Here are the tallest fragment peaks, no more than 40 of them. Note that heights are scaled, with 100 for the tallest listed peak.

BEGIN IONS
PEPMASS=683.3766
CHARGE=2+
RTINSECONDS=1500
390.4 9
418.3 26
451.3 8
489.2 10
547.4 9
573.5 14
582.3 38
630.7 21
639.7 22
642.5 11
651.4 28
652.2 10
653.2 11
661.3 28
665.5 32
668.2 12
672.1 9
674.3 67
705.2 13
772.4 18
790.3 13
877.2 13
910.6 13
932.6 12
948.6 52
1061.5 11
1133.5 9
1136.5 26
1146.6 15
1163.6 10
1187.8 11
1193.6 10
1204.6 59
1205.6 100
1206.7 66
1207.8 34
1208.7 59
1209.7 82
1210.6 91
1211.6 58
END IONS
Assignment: [+304.2071]-IASGRPYNPS
Confidence: 99%
Modifications: a TMTpro tag on the N-terminus | Formula: C54[13C]7H97N15[15N]2O18 | Calculated monoisotopic mass: 1364.7373 Da | Precursor error: +1.0 ppm | Share of listed intensity explained: 24% | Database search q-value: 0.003 | Observed mass: 1364.739 Da | Stretches of unproven order: G4-N8, P9-S10
Annotation: precursor-H2O²⁺ at 674.3, y9 at 948.6, b8²⁺ at 582.3, b1 at 418.3, b5-NH3 or y7-H2O at 772.4, b8-NH3 at 1146.6, y8 at 877.2, y7 at 790.3, b8 at 1163.6, b2 at 489.2, a1 at 390.4

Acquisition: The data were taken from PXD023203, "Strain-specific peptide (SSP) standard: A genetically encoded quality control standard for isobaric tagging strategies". The sample originates from Mus musculus. Conditions of this sample: material: liver; mixed channels: liver from 8 mouse strains (129S1/SvImJ, A/J, C57BL/6J, CAST/EiJ, NOD/ShiLtJ, NZO/HlLtJ, PWK/PhJ, WSB/EiJ). The proteins underwent trypsin digestion. Note that the data were acquired on Orbitrap Eclipse with CID fragmentation. Low-resolution MS/MS; allow 0.5 m/z on fragment masses.